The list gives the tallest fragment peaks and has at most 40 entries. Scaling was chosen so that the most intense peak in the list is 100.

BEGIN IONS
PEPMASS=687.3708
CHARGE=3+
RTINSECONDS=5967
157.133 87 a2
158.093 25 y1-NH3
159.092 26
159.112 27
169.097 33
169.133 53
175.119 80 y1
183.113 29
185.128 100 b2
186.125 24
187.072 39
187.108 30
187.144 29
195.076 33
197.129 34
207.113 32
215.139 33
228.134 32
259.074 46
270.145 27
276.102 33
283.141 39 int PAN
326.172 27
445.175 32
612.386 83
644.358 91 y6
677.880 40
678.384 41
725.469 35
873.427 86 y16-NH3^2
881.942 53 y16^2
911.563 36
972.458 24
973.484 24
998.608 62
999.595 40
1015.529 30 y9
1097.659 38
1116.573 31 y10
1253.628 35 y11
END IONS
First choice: AIIPANINHTELEPMAIGR
Match confidence: probable, 90%
Modifications: none; Error: +1.0 ppm; Share of listed intensity explained: 39%; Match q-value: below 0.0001; Taxon: Cupriavidus metallidurans; Observed mass: 2059.091 Da; Residues whose order the peaks leave open: A1-I2, P4-N8, E11-E13, P14-G18

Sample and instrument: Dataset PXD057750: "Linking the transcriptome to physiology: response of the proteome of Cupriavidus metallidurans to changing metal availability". Species of origin: Cupriavidus metallidurans CH34. Conditions of this sample: medium: Tris-buffered mineral salt medium with sodium gluconate. The digesting enzyme was trypsin. Fragmentation by HCD; spectra measured on Orbitrap Exploris 480.